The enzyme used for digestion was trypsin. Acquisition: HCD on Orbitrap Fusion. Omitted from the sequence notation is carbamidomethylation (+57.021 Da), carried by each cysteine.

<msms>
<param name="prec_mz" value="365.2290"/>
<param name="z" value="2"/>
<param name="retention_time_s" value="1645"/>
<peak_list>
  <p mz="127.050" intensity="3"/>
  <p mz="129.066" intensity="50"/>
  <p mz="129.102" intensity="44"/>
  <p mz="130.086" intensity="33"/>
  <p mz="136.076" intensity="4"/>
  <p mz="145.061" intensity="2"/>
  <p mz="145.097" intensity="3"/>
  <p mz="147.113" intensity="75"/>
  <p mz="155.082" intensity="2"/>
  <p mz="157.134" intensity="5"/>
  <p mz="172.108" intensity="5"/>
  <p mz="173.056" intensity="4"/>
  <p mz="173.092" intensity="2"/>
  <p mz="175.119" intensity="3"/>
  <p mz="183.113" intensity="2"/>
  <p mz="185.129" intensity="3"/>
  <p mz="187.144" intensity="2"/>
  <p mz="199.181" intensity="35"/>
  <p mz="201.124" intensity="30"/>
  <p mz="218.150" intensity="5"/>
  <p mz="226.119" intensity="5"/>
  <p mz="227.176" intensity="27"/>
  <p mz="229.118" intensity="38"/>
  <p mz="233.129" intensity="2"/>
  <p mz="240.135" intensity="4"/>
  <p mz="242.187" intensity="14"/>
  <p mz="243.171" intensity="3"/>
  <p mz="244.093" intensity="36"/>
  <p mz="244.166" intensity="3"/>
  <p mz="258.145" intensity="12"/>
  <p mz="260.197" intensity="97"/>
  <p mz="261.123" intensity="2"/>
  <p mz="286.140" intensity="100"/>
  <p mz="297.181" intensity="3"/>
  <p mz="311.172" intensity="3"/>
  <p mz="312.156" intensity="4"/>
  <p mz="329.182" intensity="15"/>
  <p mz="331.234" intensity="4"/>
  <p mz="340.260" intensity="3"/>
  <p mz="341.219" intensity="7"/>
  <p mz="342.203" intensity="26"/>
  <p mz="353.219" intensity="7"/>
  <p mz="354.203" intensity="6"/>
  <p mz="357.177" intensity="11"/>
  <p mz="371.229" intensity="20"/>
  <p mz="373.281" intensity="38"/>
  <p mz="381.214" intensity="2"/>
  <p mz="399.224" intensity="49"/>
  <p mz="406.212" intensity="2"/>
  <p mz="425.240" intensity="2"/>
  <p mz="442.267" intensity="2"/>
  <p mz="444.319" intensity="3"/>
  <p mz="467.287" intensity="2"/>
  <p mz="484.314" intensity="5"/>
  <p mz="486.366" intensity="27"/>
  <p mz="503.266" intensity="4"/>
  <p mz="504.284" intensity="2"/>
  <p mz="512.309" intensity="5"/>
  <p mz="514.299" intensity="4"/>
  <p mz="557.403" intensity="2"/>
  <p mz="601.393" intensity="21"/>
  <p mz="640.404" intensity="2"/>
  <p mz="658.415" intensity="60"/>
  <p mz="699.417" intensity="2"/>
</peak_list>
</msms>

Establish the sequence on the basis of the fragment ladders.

Charge 2+ and m/z 365.2290 put the neutral mass of the precursor at 728.443 Da.

Reading the y ions from the C-terminus, with water plus a proton (19.018) as the start:
y1 147.113: +128.095 = K
y2 260.197: +113.084 = L/I
y3 373.281: +113.084 = L/I
y4 486.366: +113.085 = L/I
y5 601.393: +115.027 = D
y6 658.415: +57.022 = G
Step from the final y ion to the whole peptide (MH+): 71.04 = A

b ladder (N-terminus first), start = proton (1.007):
b(n) 129.066: +128.059 = a gap that may be Q, or A + G (this step gives no order)
b(n) 244.093: +115.027 = D
b(n) 357.177: +113.084 = L/I
From the final b ion to the whole peptide (MH+ minus water): 354.26 = unidentified residues

The matched peptide is AGDIILK, calculated mass 728.443 Da. The ladders do not distinguish L from I.

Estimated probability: 99%
Labelled peaks:
* 129.066 = b2
* 129.102 = y1-18
* 130.086 = y1-17
* 145.061 = internal GD-28
* 147.113 = y1
* 173.056 = internal GD
* 199.181 = internal II-28
* 201.124 = internal DI-28
* 227.176 = internal II
* 229.118 = internal DI
* 242.187 = y2-18
* 243.171 = y2-17
* 244.093 = b3
* 260.197 = y2
* 286.140 = internal GDI
* 329.182 = a4
* 340.260 = internal IIL
* 342.203 = internal DII
* 357.177 = b4
* 373.281 = y3
* 399.224 = internal GDII
* 486.366 = y4
* 601.393 = y5
* 640.404 = y6-18
* 658.415 = y6